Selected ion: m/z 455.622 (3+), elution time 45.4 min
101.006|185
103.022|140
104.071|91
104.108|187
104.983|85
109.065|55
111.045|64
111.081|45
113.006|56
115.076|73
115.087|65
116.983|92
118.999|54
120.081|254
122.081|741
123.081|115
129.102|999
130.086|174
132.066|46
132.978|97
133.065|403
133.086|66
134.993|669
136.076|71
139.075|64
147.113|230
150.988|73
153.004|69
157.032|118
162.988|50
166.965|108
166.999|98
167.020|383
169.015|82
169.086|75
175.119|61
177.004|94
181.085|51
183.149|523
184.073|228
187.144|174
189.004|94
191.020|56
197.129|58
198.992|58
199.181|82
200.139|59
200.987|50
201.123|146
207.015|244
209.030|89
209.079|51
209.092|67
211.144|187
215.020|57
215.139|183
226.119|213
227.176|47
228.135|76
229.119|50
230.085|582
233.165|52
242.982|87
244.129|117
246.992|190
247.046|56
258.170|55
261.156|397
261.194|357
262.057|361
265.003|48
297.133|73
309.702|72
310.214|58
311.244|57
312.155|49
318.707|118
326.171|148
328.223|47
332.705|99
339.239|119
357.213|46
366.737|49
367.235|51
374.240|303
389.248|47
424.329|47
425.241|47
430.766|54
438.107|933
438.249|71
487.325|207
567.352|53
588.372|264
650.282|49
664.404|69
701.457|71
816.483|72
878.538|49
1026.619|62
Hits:
- PIKPIDLTLLNK (99%)
Modifications: none
Elemental formula: C64H113N15O17
Cleavages seen: 9 of 11
Observed mass: 1363.844 Da
Peptide ends: one end was not made by the enzyme
Stretches of unproven order: P1-I2, P4-I5
Fragment matches:
mz,ion
129.10,y1-H2O
130.09,y1-NH3
147.11,y1
183.15,a2
211.14,b2
244.13,y2-NH3
261.16,y2
310.21,int(LTL-H2O)
311.24,a3
326.17,int(PID)
328.22,int(LTL)
332.71,b6(2+)
339.24,b3
357.21,y3-NH3
374.24,y3
389.25,b7(2+)
430.77,b8-H2O(2+)
487.33,y4
588.37,y5
664.40,b6
701.46,y6
816.48,y7
878.54,b8
1026.62,y9

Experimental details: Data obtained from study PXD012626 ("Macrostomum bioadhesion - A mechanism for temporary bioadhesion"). Source organism: Macrostomum lignano. Recorded for this sample: strain: DV1. enzyme=trypsin. Instrument = Q Exactive; fragmentation = HCD.